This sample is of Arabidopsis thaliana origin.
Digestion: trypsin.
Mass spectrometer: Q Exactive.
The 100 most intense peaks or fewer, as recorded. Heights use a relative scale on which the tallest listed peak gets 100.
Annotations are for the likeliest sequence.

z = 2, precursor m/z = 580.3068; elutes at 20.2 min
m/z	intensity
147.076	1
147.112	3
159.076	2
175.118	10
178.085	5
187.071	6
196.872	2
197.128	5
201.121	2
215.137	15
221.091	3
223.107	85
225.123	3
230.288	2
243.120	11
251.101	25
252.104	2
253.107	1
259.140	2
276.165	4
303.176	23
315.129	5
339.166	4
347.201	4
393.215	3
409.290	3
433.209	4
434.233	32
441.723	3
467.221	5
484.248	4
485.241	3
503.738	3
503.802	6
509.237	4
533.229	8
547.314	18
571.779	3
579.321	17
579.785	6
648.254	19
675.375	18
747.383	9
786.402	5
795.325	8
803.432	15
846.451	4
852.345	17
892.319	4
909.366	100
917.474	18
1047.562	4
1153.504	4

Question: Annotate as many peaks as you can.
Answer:
434.233 → y4
547.314 → y5
675.375 → y6
917.474 → y8
803.432 → y7
215.137 → a2
175.118 → y1
467.221 → b4-H2O
786.402 → y7-NH3
276.165 → y2
484.248 → internal LNQQ
347.201 → y3
339.166 → b3-H2O
393.215 → y7-H2O^2+
225.123 → b2-H2O
259.140 → y2-NH3

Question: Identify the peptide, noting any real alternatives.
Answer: ELNQQISATR (high, 99%)

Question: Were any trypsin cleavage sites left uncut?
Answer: Zero.

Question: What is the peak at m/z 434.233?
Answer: Ion y4 is the peak at m/z 434.233: the last 4 residues (SATR), charge 1+.

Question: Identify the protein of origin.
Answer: Tetratricopeptide repeat (TPR)-like superfamily protein (TRAPPC8, F4KCR0), residues 289 to 298; the same sequence is also encoded elsewhere (other genes: 4).